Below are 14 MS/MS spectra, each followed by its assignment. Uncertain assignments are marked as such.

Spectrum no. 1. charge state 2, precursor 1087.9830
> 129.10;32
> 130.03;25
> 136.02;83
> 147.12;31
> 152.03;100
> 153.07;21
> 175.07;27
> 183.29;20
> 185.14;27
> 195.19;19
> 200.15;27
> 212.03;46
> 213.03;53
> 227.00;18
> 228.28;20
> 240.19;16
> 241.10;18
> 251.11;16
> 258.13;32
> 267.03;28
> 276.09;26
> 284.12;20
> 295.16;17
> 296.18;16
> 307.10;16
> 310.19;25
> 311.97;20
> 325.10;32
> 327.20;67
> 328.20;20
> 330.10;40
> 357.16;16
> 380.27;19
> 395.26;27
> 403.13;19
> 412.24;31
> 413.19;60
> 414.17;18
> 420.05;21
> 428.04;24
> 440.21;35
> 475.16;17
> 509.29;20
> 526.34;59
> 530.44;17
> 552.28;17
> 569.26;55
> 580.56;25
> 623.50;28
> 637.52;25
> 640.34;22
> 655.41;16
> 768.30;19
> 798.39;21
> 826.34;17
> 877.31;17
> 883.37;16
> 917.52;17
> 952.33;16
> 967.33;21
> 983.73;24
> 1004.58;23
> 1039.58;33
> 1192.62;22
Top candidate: DPNIEALNGNSS[+79.9663]DIEIHEK, probability 75%; else DPNIEALNGNS[+79.9663]SDIEIHEK, probability 20%
Protein match: Fasciculation and elongation protein zeta-1 (Fez1, Q8K0X8)
Neutral mass: 2173.951 Da
Marked peaks (top candidate): y1-H2O at 129.10; y1 at 147.12; a2 at 185.14; b2 at 213.03; y2-H2O at 258.13; y2 at 276.09; b3-NH3 at 310.19; b3 at 327.20; a4 at 412.24; y3 at 413.19; y3+i at 414.17; b4 at 440.21; y4-NH3 at 509.29; y4 at 526.34; b5-NH3 at 552.28; b5 at 569.26; b6 at 640.34; y5 at 655.41; y6 or y13²⁺ at 768.30; y7 at 883.37

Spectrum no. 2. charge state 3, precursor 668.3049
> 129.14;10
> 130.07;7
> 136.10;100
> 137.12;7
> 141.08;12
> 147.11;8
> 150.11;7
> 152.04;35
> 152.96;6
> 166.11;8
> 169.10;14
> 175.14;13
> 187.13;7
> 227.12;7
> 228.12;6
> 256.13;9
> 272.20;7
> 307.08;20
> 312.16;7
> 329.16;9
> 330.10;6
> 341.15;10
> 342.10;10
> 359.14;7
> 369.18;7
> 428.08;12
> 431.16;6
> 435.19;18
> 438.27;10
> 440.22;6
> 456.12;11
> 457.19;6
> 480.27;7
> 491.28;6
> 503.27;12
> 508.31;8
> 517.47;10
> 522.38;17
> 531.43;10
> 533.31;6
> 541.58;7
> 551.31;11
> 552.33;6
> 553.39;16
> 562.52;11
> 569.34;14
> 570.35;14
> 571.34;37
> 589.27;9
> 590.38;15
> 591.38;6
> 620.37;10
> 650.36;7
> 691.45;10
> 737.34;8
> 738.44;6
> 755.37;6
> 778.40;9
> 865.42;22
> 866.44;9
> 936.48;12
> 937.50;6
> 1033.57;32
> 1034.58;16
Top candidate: unknown
Neutral mass: 2001.893 Da

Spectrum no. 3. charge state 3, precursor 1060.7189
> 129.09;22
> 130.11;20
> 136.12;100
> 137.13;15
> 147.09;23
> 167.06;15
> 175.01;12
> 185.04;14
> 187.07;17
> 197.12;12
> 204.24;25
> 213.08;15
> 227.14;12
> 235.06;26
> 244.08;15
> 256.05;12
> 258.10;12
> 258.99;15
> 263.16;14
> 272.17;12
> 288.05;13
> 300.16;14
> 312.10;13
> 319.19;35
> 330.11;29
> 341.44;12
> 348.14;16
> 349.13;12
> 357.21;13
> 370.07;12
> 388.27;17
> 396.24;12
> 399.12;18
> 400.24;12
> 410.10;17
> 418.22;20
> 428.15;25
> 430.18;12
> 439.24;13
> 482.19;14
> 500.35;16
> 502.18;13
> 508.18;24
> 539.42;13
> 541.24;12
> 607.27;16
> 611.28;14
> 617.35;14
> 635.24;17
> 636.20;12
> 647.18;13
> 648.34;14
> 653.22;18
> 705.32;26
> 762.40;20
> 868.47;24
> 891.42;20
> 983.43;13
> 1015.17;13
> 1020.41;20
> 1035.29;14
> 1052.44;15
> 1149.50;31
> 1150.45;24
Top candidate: DFFSHQEEEIEEDS[+79.9663]DLS[+79.9663]DYGDDVDGK, probability 99%
Precursor error: +0.6 ppm
Bonds covered: 14 of 25
Protein match: Sorting nexin-25 (Snx25, Q3ZT31)
Neutral mass: 3179.135 Da
Residues whose order the peaks leave open: D1-F2, F3-Q6, I10-L16
Marked peaks: y1-H2O at 129.09; imm. Y at 136.12; y1 at 147.09; y2 at 204.24; a2 at 235.06; b2 at 263.16; y3 at 319.19; y4 at 418.22; y6 at 648.34; y7 at 705.32; b6 at 762.40; y8 at 868.47; b7 at 891.42; y9 at 983.43; b8 at 1020.41; y10-H3PO4 at 1052.44; b9 at 1149.50; y10 at 1150.45

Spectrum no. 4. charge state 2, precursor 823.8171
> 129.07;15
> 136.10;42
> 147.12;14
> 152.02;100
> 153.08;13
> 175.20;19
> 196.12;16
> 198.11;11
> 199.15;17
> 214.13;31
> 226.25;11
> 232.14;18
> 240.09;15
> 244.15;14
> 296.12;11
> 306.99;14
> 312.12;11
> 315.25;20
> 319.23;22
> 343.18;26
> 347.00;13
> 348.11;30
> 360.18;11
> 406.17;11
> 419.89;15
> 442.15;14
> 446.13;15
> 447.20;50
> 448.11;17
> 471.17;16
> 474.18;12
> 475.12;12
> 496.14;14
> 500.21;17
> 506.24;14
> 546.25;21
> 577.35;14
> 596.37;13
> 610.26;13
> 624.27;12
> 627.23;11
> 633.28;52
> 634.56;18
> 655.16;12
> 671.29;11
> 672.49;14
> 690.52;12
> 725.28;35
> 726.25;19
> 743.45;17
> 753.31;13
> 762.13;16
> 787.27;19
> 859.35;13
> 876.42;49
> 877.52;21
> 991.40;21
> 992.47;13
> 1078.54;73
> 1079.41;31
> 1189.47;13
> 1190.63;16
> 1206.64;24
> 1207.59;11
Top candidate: SGS[+79.9663]EQSDNESVQSGR, probability 55%; else S[+79.9663]GSEQSDNESVQSGR, probability 45%
Protein match: RNA polymerase-associated protein CTR9 homolog (Ctr9, Q62018)
Neutral mass: 1645.620 Da
Marked peaks (top candidate): y1 at 175.20; b3-H3PO4 or y2-H2O at 214.13; y2 at 232.14; b3 at 312.12; y3 at 319.23; b4-H3PO4 at 343.18; y4 at 447.20; y4+i at 448.11; b5-H3PO4 at 471.17; y5 at 546.25; y6 at 633.28; b8-H3PO4 at 787.27; y8-NH3 at 859.35; y8 at 876.42; y8+i at 877.52; y9 at 991.40; y9+i at 992.47; y10 at 1078.54; y10+i at 1079.41; y11-NH3 at 1189.47; y11 at 1206.64; y11+i at 1207.59

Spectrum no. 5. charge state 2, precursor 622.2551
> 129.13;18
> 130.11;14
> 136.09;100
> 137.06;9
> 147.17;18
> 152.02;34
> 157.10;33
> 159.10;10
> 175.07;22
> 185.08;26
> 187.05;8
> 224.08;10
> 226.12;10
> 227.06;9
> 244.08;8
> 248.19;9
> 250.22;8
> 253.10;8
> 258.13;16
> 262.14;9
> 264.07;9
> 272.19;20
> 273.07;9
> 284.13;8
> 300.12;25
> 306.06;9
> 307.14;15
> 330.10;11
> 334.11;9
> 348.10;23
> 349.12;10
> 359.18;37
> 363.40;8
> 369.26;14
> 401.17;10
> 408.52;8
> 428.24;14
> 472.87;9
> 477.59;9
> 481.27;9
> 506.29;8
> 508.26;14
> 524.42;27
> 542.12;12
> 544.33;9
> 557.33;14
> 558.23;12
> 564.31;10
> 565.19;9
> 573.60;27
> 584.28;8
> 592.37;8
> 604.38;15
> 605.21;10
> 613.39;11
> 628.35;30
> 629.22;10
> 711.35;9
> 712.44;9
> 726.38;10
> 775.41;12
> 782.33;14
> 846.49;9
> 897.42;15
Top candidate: LADAM[+15.9949]AES[+79.9663]PSR, probability 98%
Precursor error: +0.4 ppm
Bonds covered: 6 of 10
Protein match: BCAS3 microtubule associated cell migration factor (Bcas3, Q8CCN5)
Neutral mass: 1242.496 Da
Residues whose order the peaks leave open: L1-A2, A4-M5, A6-S8
Marked peaks: a2 or y1-H2O at 157.10; y1 at 175.07; b2 at 185.08; y2-H2O at 244.08; y2 at 262.14; a3 at 272.19; b3 at 300.12; y3 at 359.18; y4-H3PO4 at 428.24; y8²⁺ at 472.87; y5-H3PO4 at 557.33; parent-H2O²⁺ at 613.39; y6-H3PO4 at 628.35; y6-H3PO4+i at 629.22; y6 at 726.38; y7-H3PO4 at 775.41; y8-H3PO4 at 846.49

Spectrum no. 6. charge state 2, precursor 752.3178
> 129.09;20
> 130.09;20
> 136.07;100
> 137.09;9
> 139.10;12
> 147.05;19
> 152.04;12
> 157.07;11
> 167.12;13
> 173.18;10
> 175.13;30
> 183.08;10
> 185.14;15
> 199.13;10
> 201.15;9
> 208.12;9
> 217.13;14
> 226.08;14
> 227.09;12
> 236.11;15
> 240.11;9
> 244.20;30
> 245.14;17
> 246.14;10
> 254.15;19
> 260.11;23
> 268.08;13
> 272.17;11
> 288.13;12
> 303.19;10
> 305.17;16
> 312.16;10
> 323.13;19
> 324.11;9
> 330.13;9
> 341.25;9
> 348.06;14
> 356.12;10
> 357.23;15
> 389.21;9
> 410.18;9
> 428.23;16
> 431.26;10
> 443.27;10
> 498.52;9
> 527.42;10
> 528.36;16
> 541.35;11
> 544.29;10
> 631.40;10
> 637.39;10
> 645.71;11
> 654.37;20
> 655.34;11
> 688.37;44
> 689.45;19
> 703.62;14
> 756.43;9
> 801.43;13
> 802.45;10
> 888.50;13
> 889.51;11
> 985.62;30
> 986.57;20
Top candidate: S[+79.9663]PSS[+79.9663]PSLGSLQQR, probability 50%; else SPS[+79.9663]S[+79.9663]PSLGSLQQR, probability 35%
Protein match: CAP-Gly domain-containing linker protein 3 (Clip3, B9EHT4)
Neutral mass: 1502.621 Da
Marked peaks (top candidate): y1-H2O at 157.07; b2-H3PO4 at 167.12; y1 at 175.13; b3-H3PO4 at 254.15; y2 at 303.19; y3 at 431.26; y4 at 544.29; y5 at 631.40; y6 at 688.37; y6+i at 689.45; parent-H3PO4²⁺ at 703.62; y7 at 801.43; y8 at 888.50; y9 at 985.62; y9+i at 986.57

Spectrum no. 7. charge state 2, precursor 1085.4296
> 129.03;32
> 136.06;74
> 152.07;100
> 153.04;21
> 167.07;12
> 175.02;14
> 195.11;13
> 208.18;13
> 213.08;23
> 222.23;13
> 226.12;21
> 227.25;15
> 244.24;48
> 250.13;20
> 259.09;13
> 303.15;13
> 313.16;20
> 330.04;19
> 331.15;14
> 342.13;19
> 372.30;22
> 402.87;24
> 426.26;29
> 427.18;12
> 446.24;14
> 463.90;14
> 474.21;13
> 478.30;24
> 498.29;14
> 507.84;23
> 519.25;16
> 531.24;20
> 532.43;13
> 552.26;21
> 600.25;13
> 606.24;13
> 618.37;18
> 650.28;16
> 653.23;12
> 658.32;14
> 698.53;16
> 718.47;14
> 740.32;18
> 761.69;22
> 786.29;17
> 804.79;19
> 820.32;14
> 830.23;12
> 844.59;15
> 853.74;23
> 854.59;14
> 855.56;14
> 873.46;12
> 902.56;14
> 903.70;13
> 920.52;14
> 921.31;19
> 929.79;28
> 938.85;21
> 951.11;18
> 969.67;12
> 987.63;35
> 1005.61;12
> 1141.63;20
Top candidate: no confident match
Neutral mass: 2168.845 Da

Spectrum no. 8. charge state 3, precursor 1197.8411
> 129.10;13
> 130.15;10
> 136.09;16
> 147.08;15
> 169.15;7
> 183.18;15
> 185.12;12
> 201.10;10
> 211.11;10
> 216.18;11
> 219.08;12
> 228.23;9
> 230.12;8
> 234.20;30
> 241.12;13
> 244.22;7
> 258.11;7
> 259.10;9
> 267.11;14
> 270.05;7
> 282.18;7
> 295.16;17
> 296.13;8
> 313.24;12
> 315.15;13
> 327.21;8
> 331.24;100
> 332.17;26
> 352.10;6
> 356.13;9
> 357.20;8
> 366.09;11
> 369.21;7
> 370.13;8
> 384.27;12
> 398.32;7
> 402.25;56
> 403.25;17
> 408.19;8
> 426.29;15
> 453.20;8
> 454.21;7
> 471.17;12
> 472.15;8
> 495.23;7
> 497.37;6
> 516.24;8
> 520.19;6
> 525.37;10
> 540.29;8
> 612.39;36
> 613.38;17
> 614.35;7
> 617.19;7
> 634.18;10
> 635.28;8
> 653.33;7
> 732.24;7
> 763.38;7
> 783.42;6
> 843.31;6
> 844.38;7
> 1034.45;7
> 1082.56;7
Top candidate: none found
Neutral mass: 3590.501 Da

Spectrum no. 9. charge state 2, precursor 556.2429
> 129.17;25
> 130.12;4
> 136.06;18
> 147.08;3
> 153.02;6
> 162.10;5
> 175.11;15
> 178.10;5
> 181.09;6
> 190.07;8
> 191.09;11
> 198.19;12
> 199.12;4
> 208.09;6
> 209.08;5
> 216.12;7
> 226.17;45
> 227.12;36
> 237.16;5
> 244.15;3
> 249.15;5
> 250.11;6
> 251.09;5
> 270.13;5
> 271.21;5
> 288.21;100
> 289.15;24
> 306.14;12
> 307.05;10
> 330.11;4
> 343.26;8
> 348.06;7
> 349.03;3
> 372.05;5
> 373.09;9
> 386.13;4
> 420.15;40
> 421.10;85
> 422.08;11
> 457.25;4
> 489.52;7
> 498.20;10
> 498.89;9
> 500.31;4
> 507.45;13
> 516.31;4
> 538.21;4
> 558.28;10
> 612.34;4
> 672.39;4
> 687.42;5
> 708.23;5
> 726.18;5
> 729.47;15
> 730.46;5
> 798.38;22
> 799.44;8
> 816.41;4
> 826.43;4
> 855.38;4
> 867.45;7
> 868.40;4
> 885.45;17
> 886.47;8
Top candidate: KSS[+79.9663]GDGPDLR, probability 85%; else KS[+79.9663]SGDGPDLR, probability 15%
Precursor error: +0.5 ppm
Bonds covered: 6 of 9
Protein match: Nitric oxide synthase 1 (Nos1, Q9Z0J4)
Neutral mass: 1110.471 Da
Residues whose order the peaks leave open: K1-S2, D5-G6, P7-D8
Marked peaks (top candidate): y1 at 175.11; b2-H2O at 198.19; b2 at 216.12; y2 at 288.21; b7-H3PO4²⁺ at 306.14; y3-NH3 at 386.13; b9-H3PO4²⁺ at 420.15; b5-H3PO4 at 457.25; y4 at 500.31; parent-H3PO4²⁺ at 507.45; b5-NH3 at 538.21; b6 at 612.34; y6 at 672.39; b8-H3PO4 at 726.18; y7 at 729.47; y7+i at 730.46; y8-H3PO4 at 798.38; y8-H3PO4+i at 799.44; y9-H3PO4 at 885.45; y9-H3PO4+i at 886.47

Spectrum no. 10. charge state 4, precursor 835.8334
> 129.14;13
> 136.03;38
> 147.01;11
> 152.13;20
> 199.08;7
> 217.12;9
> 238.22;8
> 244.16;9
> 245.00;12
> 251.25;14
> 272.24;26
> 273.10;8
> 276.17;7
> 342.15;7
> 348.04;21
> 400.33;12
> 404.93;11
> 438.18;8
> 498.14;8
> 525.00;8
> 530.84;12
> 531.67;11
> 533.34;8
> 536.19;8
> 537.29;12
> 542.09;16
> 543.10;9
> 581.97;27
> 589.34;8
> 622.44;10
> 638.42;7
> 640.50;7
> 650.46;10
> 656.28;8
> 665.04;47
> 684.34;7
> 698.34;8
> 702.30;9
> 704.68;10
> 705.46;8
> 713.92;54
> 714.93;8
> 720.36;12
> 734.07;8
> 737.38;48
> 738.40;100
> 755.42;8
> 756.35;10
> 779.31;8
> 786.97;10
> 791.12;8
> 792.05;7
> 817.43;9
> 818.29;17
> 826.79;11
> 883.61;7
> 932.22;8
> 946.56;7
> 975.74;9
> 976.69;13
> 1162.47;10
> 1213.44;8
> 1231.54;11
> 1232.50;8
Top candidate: unidentified
Neutral mass: 3339.304 Da

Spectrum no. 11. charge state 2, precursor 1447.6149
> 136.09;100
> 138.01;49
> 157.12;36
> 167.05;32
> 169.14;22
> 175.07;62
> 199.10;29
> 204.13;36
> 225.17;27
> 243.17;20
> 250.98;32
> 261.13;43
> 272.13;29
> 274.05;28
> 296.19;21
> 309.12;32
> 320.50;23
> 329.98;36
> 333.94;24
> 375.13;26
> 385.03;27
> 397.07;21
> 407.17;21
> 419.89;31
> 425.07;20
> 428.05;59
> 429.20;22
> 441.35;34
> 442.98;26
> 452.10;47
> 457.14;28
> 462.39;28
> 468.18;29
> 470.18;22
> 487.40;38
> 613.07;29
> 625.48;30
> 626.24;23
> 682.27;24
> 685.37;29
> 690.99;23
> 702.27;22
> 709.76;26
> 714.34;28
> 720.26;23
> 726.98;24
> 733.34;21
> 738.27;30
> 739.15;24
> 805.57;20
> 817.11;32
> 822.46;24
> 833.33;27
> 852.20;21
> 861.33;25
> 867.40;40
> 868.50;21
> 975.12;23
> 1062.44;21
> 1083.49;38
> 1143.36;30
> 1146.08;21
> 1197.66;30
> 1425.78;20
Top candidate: unassigned
Neutral mass: 2893.215 Da

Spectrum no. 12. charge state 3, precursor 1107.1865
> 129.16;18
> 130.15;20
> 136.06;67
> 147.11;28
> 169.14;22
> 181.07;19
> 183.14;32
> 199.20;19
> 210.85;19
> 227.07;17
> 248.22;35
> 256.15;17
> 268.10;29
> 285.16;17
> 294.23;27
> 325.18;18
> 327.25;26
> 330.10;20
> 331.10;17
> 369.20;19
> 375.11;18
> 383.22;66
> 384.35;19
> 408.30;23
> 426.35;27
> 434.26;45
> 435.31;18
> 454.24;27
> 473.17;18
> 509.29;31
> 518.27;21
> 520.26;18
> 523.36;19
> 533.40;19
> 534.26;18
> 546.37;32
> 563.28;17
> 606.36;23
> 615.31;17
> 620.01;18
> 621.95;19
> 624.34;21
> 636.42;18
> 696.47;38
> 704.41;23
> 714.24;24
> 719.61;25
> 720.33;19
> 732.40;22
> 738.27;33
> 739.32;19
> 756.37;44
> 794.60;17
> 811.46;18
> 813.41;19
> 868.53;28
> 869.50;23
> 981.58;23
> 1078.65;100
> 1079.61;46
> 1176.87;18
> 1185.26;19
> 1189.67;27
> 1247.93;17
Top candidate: unidentified
Neutral mass: 3318.538 Da

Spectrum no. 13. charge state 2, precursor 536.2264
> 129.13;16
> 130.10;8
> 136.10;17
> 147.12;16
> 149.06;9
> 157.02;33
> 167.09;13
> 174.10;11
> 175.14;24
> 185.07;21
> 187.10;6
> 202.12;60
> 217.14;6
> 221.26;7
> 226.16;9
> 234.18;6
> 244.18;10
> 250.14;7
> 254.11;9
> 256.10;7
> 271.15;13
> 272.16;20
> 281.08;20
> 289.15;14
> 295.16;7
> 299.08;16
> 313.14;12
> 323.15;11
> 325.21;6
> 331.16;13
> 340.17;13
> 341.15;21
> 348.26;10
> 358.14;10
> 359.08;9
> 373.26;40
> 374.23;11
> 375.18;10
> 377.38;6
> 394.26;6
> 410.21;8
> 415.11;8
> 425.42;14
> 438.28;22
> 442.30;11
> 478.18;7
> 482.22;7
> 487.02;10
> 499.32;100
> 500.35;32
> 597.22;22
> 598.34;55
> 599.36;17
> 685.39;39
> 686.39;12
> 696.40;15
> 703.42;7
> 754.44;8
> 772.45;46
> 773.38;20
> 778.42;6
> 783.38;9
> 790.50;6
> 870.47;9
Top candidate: SNSSVGS[+79.9663]PTR, probability 99%
Precursor error: -1.0 ppm
Bonds covered: 6 of 9
Protein match: Protein TANC2 (Tanc2, A2A690)
Neutral mass: 1070.438 Da
Residues whose order the peaks leave open: S1-N2, G6-S7, P8-T9
Marked peaks: a2 at 174.10; y1 at 175.14; b2-NH3 at 185.07; b2 at 202.12; y5-H3PO4²⁺ at 250.14; b3-H2O at 271.15; b3-NH3 at 272.16; b3 at 289.15; a4 at 348.26; b4-H2O at 358.14; y3 at 373.26; y3+i at 374.23; y4-H3PO4 at 442.30; y5-H3PO4 at 499.32; y5-H3PO4+i at 500.35; y5 at 597.22; y6-H3PO4 at 598.34; y6-H3PO4+i at 599.36; y7-H3PO4 at 685.39; y7-H3PO4+i at 686.39; y6 at 696.40; y8-H3PO4 at 772.45; y8-H3PO4+i at 773.38; b8-H2O at 778.42; y7 at 783.38; y8 at 870.47

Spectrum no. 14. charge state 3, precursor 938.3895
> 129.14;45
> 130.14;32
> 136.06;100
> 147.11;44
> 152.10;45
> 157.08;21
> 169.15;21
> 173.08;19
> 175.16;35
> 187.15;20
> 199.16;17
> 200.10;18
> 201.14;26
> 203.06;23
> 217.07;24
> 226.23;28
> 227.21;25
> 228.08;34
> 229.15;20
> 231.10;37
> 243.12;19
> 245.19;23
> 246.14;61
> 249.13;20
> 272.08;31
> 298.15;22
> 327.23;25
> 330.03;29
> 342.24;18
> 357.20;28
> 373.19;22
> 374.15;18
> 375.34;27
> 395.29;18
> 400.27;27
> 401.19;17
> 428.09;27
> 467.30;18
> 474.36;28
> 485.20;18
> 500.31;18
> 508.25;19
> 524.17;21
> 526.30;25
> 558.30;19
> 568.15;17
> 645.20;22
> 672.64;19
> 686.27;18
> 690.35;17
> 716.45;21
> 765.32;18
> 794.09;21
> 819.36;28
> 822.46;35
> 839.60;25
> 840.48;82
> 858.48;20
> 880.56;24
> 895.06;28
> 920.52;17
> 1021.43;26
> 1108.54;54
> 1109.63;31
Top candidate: no confident match
Neutral mass: 2812.147 Da

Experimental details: Source species: Mus musculus. Instrument of acquisition: Orbitrap Fusion Lumos. Fragment tolerance: 0.5 m/z.